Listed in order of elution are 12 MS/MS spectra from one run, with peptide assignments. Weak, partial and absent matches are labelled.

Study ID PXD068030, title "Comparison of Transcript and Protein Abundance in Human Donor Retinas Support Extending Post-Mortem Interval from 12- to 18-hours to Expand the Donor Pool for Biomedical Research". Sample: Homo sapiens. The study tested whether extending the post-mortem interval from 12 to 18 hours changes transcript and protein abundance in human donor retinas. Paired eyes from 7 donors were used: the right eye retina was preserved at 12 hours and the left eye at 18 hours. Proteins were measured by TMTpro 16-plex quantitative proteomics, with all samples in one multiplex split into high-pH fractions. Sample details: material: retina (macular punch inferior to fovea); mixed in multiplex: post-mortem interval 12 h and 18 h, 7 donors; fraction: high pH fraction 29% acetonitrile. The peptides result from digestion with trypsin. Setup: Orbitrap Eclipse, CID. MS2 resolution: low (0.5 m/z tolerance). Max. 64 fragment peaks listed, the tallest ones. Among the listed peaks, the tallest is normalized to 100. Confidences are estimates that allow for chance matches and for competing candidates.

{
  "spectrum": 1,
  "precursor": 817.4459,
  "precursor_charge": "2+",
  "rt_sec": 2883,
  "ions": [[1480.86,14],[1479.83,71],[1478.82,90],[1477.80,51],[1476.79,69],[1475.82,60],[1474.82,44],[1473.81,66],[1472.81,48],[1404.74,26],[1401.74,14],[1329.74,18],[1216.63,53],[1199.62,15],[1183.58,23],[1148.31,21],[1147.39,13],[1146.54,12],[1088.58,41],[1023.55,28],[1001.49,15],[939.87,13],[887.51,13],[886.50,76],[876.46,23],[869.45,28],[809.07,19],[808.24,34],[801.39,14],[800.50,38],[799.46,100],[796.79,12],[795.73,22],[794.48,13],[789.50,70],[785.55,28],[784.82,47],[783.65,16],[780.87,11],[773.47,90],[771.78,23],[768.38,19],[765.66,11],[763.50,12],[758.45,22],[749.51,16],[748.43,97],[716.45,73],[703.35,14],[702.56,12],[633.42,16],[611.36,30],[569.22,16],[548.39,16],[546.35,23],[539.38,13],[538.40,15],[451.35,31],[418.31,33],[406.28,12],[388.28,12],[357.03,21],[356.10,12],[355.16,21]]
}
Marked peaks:
y1	451.35
y2	611.36
y3	758.45
y4	886.50
y5	1001.49
y6	1088.58
y7	1216.63
b1	418.31
b2	546.35
b3	633.42
b4	748.43
b5	876.46
b6	1023.55
b7	1183.58
y4-NH3	869.45
y7-NH3	1199.62
parent-H2O(2+)	808.24
b4 M+1	749.51
y4 M+1	887.51
Rank 1: [+304.2071]-LQSDQFC[+57.0215]K[+304.2071], 99%
Elemental formula: C59[13C]14H118N14[15N]4O21S
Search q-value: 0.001
Cleavage: one end was not made by the enzyme

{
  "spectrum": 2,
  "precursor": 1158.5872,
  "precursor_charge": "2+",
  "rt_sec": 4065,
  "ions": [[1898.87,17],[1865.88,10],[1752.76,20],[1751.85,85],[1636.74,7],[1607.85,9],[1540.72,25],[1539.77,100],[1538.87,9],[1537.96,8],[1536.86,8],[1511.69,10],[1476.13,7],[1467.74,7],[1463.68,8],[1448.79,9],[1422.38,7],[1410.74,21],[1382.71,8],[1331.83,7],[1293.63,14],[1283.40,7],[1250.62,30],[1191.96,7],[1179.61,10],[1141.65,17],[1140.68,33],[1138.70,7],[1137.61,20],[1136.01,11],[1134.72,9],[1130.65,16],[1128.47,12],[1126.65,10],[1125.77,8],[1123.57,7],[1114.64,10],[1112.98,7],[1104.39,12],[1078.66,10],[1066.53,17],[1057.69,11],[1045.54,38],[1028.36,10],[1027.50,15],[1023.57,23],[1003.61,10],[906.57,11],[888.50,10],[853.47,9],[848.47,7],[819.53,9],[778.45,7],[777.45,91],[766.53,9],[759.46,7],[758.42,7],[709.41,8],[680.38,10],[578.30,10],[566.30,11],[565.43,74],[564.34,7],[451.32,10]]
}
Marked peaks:
y1	451.32
y2	565.43
y3	680.38
y4	777.45
y5	906.57
y6	1066.53
y7	1179.61
y8	1293.63
y10	1463.68
y12	1607.85
y14	1898.87
b2	578.30
b3	709.41
b4	766.53
b5	853.47
b7	1023.57
b8	1137.61
b9	1250.62
b10	1410.74
b11	1539.77
b12	1636.74
b13	1751.85
b14	1865.88
y4-H2O	759.46
y5-H2O	888.50
a10	1382.71
y2 M+1	566.30
y4 M+1	778.45
b8 M+1	1138.70
b11 M+1	1540.72
b13 M+1	1752.76
Rank 1: [+304.2071]-LC[+57.0215]MGSGLNLC[+57.0215]EPN[+0.9840]NK[+304.2071], 90%; or [+304.2071]-LC[+57.0215]MGSGLNLC[+57.0215]EPNN[+0.9840]K[+304.2071], 5%
These differ only in where the modification sits.
Elemental formula: C84[13C]14H164N22[15N]4O31S3
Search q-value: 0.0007

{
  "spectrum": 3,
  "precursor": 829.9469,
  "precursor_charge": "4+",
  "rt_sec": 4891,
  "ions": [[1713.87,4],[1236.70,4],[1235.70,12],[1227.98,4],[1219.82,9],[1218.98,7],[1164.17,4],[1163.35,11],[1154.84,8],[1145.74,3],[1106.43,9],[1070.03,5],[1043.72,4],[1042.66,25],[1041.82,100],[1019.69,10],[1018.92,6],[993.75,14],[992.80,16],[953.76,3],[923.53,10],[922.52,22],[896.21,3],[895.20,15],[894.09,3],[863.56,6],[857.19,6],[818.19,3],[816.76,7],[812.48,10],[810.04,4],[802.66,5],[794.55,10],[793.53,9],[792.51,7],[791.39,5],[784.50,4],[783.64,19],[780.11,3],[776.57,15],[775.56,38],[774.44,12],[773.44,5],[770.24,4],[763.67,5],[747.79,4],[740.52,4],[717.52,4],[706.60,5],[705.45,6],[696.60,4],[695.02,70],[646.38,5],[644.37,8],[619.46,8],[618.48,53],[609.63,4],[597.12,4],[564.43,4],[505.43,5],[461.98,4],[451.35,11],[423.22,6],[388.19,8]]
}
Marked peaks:
y12(2+)	740.52
y15(2+)	895.20
y18(2+)	1041.82
y18(3+)	695.02
y19(2+)	1106.43
y20(2+)	1163.35
y21(2+)	1227.98
b2	505.43
b3	618.48
b4	705.45
b5	792.51
b6	863.56
b9	1235.70
b5-H2O	774.44
b7 or y17(2+)	992.80
b3 M+1	619.46
b9 M+1	1236.70
Rank 1: [+304.2071]-SLLSSAENEPPVPLVSNWRPPQPINN[+0.9840]R, 50%; or [+304.2071]-SLLSSAENEPPVPLVSNWRPPQPIN[+0.9840]NR, 30%
These differ only in where the modification sits.

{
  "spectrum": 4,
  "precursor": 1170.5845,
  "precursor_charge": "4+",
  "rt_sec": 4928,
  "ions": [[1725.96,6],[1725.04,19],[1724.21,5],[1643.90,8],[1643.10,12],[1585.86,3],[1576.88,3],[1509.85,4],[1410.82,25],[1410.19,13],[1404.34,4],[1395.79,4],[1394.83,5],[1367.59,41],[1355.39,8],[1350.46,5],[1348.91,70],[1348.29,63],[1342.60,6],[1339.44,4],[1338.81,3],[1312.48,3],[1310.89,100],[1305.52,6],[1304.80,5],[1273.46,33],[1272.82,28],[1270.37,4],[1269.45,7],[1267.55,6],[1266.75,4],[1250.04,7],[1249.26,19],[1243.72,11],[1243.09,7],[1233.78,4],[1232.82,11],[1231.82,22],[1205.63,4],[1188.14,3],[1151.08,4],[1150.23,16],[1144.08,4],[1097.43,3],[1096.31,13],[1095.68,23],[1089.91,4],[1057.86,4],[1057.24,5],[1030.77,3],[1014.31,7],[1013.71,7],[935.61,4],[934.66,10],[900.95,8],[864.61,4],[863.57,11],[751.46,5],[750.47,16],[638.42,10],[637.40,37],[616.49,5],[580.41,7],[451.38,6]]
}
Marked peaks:
y1	451.38
y2	580.41
y3	637.40
y4	750.47
y5	863.57
y6	934.66
y9	1231.82
y9(2+)	616.49
y10	1394.83
y11	1509.85
b22(2+)	1355.39
b27(2+)	1643.10
b27(3+)	1095.68
b28(2+)	1724.21
b28(3+)	1150.23
b31(3+)	1249.26
b32(3+)	1272.82
b34(3+)	1348.29
b36(3+)	1410.19
y3 M+1	638.42
y4 M+1	751.46
y5 M+1	864.61
y6 M+1	935.61
y9 M+1	1232.82
y10 M+1	1395.79
Rank 1: [+304.2071]-LGGLVQPHDGQC[+57.0215]HLNEANEYTASNQMDYPSLALLGEK[+304.2071] via the M+1 peak, 20%; or [+304.2071]-LGGLVQPHDGQC[+57.0215]HLN[+0.9840]EANEYTASNQMDYPSLALLGEK[+304.2071], 20%; or [+304.2071]-LGGLVQPHDGQC[+57.0215]HLNEAN[+0.9840]EYTASNQMDYPSLALLGEK[+304.2071], 20%; or [+304.2071]-LGGLVQ[+0.9840]PHDGQC[+57.0215]HLNEANEYTASNQMDYPSLALLGEK[+304.2071], 5%

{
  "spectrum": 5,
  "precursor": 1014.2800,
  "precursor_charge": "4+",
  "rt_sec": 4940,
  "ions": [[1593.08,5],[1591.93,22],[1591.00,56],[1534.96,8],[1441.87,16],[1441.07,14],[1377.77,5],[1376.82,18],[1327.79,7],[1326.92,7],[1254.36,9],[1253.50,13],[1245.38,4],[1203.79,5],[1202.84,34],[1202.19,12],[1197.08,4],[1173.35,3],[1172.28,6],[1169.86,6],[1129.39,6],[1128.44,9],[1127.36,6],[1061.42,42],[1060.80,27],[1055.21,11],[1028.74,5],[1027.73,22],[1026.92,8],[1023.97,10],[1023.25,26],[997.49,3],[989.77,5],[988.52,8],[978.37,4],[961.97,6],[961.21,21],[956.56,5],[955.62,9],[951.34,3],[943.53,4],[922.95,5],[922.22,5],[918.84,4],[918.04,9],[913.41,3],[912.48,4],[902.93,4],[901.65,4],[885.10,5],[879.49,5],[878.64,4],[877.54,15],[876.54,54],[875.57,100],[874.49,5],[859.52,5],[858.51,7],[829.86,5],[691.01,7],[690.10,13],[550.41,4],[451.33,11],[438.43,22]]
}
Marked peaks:
y1	451.33
y2	550.41
y5	875.57
y5(2+)	438.43
y6	988.52
b9(2+)	690.10
b14(2+)	1128.44
b16(2+)	1253.50
b17(2+)	1326.92
b19(2+)	1441.07
y5-NH3	858.51
y5 M+1	876.54
Rank 1: [+304.2071]-EVDEQM[+15.9949]LNVQNK[+304.2071]N[+0.9840]SSYFVEWIPNNVK[+304.2071], 20%; or [+304.2071]-EVDEQM[+15.9949]LNVQN[+0.9840]K[+304.2071]NSSYFVEWIPNNVK[+304.2071], 20%; or [+304.2071]-EVDEQM[+15.9949]LN[+0.9840]VQNK[+304.2071]NSSYFVEWIPNNVK[+304.2071], 20%; or [+304.2071]-EVDEQ[+0.9840]M[+15.9949]LNVQNK[+304.2071]NSSYFVEWIPNNVK[+304.2071], 5%
These differ only in where the modification sits.

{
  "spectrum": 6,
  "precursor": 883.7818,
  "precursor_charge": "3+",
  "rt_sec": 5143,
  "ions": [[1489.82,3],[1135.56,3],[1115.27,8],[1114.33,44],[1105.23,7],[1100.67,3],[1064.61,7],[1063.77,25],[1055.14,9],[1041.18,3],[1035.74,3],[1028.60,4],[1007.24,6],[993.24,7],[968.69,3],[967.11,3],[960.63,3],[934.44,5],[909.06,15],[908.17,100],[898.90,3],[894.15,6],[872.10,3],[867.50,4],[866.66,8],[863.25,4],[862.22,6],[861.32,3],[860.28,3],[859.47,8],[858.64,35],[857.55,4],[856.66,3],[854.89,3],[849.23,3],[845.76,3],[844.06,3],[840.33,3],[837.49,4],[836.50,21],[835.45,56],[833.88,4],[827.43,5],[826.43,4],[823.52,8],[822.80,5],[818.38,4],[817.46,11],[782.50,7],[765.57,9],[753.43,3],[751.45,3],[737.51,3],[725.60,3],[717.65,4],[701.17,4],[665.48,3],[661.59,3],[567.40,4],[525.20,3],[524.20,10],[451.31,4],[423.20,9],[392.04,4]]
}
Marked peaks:
y3	423.20
y4	524.20
y7	835.45
b5	782.50
b9(2+)	665.48
b11(2+)	765.57
b13(2+)	858.64
b14(2+)	908.17
b16(2+)	1007.24
b17(2+)	1063.77
b18(2+)	1114.33
y7-H2O	817.46
y4 M+1	525.20
y7 M+1	836.50
Rank 1: [+304.2071]-HLGGIPWTYAEDAVPTLTPC[+47.9847]R, 85%
Elemental formula: C112[13C]7H182N28[15N]2O36S
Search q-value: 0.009

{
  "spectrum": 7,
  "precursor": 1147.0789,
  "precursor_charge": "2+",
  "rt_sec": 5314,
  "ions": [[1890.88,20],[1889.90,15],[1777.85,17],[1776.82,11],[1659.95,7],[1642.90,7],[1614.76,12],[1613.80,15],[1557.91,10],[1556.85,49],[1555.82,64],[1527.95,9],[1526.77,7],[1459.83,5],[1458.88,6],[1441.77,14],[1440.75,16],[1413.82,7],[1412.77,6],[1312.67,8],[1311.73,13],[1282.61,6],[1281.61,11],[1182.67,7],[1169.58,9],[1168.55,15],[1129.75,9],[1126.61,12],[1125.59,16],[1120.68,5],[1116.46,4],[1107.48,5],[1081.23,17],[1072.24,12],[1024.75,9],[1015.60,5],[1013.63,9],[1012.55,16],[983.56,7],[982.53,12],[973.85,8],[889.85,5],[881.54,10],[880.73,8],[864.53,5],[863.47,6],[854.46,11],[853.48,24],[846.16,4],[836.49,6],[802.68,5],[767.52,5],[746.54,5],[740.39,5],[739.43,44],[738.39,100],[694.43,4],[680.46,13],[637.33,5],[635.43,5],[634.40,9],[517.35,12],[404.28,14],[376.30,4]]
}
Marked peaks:
y4	637.33
y5	738.39
y6	853.48
y7	982.53
y9	1168.55
y10	1281.61
y12	1526.77
y13	1613.80
y14	1776.82
y15	1889.90
b1	404.28
b2	517.35
b3	680.46
b4	767.52
b5	881.54
b6	1012.55
b7	1125.59
b8	1182.67
b9	1311.73
b10	1440.75
b11	1555.82
y6-NH3	836.49
b5-H2O	863.47
a1	376.30
y5 M+1	739.43
y6 M+1	854.46
y7 M+1	983.56
b6 M+1	1013.63
b7 M+1	1126.61
y9 M+1	1169.58
y10 M+1	1282.61
b9 M+1	1312.67
b10 M+1	1441.77
b11 M+1	1556.85
y13 M+1	1614.76
y15 M+1	1890.88
Rank 1: [+304.2071]-VLYSNMLGEEN[+0.9840]TYLWR, 99%
Elemental formula: C98[13C]7H158N22[15N]2O31S
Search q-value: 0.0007

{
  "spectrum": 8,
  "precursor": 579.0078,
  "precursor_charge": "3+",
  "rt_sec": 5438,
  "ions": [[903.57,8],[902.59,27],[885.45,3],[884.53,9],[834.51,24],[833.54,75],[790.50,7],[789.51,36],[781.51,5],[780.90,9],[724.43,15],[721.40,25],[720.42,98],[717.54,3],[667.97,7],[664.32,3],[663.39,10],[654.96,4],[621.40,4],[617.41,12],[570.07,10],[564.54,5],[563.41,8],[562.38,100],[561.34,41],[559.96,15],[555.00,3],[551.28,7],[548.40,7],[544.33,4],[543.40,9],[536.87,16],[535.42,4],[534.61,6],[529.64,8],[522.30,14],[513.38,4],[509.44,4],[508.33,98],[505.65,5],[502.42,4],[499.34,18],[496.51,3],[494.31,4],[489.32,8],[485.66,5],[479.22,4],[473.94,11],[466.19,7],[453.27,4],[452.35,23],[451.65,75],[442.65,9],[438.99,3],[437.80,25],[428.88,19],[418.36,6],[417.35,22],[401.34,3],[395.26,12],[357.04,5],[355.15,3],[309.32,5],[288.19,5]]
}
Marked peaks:
y2	288.19
y3	401.34
y4	548.40
y5	663.39
y6	720.42
y7	833.54
y7(2+)	417.35
y8(2+)	473.94
y9(2+)	502.42
y10(2+)	559.96
b2	489.32
b3	617.41
b5	789.51
b5(2+)	395.26
b6	902.59
b6(2+)	451.65
b7(2+)	508.33
b8(2+)	536.87
b10(2+)	667.97
b11(2+)	724.43
b12(2+)	780.90
b6-H2O	884.53
b7-H2O(2+)	499.34
y5 M+1	664.32
y6 M+1	721.40
b5 M+1	790.50
y7 M+1	834.51
b6-H2O M+1	885.45
b6 M+1	903.57
Rank 1: [+304.2071]-IAQN[+0.9840]GILGDFIIR, 95%
Elemental formula: C73[13C]7H132N18[15N]2O22
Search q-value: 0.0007

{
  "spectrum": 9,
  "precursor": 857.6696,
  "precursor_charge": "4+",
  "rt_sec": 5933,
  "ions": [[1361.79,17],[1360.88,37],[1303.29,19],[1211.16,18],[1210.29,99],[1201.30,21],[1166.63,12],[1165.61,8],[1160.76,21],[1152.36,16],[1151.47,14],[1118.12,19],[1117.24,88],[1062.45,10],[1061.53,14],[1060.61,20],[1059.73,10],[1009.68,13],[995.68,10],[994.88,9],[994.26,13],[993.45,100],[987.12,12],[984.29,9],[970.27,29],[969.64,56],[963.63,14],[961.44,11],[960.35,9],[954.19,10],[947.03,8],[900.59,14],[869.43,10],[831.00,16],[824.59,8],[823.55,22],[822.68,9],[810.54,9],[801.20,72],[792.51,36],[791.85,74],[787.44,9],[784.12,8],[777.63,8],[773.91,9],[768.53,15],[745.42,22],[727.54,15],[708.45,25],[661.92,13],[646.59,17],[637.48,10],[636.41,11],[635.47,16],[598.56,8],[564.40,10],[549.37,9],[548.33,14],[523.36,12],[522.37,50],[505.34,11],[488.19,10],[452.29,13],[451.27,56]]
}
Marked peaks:
y1	451.27
y2	522.37
y3	708.45
y4	823.55
y5	1009.68
y7(2+)	598.56
y13(2+)	947.03
b3	564.40
b7	961.44
b12(2+)	768.53
b16(2+)	994.88
b18(2+)	1117.24
b19(2+)	1160.76
b20(2+)	1210.29
b21(2+)	1303.29
b22(2+)	1360.88
y2-NH3 or y5(2+)	505.34
y1 M+1	452.29
y2 M+1	523.36
y4 M+1	824.59
Rank 1: [+304.2071]-SN[+0.9840]GGNLLC[+57.0215]AVDESNDHMLSVWDWAK[+304.2071], 80%; or [+304.2071]-SNGGN[+0.9840]LLC[+57.0215]AVDESNDHMLSVWDWAK[+304.2071], 10%
These differ only in where the modification sits.

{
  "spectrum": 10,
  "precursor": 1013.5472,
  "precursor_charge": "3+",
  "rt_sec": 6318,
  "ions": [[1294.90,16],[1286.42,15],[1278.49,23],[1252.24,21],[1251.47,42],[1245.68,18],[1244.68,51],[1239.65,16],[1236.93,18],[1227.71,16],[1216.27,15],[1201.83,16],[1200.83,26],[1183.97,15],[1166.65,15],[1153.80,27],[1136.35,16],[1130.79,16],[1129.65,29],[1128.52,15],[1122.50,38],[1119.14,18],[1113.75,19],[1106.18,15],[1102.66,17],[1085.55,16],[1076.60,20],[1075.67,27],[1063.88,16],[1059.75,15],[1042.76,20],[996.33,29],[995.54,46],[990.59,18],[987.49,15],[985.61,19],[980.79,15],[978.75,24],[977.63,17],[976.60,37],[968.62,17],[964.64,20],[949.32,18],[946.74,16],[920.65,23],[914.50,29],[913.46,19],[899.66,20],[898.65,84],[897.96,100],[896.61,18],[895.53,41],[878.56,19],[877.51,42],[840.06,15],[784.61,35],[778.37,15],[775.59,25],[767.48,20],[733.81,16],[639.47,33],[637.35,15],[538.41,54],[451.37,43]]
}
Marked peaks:
y1	451.37
y2	538.41
y3	639.47
y4	767.48
y5	895.53
y6	1042.76
y7	1129.65
y8	1244.68
y18(2+)	1166.65
y19(2+)	1216.27
b5	778.37
b6	877.51
b7	976.60
b8	1075.67
b12(2+)	784.61
b14(2+)	897.96
b19(2+)	1200.83
b20(2+)	1251.47
b21(2+)	1294.90
b12-H2O(2+)	775.59
y5 M+1	896.61
b7 M+1	977.63
b8 M+1	1076.60
y7 M+1	1130.79
y8 M+1	1245.68
Rank 1: [+304.2071]-DSTVAVVVYDITNLN[+0.9840]SFQQTSK[+304.2071], 95%
Elemental formula: C122[13C]14H218N28[15N]4O45
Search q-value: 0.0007

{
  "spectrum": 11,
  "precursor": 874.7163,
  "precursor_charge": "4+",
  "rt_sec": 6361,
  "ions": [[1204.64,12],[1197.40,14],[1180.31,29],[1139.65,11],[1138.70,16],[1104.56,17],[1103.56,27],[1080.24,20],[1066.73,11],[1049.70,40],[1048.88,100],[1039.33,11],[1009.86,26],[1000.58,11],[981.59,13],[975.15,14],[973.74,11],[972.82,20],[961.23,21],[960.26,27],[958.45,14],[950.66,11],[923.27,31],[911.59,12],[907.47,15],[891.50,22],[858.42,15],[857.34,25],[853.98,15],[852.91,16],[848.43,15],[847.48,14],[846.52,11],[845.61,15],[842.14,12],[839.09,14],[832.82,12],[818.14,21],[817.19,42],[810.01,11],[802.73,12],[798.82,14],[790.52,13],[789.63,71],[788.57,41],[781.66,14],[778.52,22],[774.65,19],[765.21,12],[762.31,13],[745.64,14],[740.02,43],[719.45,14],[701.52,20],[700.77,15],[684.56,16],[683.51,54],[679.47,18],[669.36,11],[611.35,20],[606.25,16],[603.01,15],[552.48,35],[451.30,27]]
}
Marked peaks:
y5	606.25
y6	719.45
y8	907.47
y10	1103.56
y10(2+)	552.48
y11	1204.64
y14(2+)	774.65
y17(2+)	960.26
b4	745.64
b9(2+)	683.51
b10(2+)	740.02
b11(2+)	789.63
b14(2+)	975.15
b15(2+)	1048.88
b18(2+)	1197.40
y10 M+1	1104.56
Rank 1: [+304.2071]-ILTLTDEQFLVQDQFPVTPVSTLC[+57.0215]AEAR, 90%
Elemental formula: C150[13C]7H252N36[15N]2O49S
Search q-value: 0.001
Cleavage: one end was not made by the enzyme

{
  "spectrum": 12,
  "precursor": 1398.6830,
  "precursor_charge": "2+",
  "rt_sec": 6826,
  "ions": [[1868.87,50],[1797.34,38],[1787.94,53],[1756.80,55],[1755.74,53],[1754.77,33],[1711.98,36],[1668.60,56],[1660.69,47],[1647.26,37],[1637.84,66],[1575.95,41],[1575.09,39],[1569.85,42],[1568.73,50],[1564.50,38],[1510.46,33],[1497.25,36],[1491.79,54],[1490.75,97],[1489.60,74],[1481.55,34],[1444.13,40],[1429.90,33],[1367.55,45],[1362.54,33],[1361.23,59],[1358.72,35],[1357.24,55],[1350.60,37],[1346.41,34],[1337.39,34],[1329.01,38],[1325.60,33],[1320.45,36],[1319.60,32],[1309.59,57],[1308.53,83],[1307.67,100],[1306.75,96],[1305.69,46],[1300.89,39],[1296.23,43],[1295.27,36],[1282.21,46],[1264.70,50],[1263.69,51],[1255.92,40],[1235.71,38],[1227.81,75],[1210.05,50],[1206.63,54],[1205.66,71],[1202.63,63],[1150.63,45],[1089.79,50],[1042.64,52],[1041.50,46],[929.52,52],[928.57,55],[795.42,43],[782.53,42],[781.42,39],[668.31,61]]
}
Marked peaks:
y6	795.42
y10	1205.66
y11	1306.75
y13	1568.73
y15	1754.77
b3	668.31
b4	781.42
b5	928.57
b6	1041.50
b8	1227.81
y10 M+1	1206.63
y13 M+1	1569.85
Rank 1: [+304.2071]-FSEIFLGEFDTPEAIWSSEMR via the M+1 peak, 90%
Elemental formula: C122[13C]7H188N26[15N]2O39S
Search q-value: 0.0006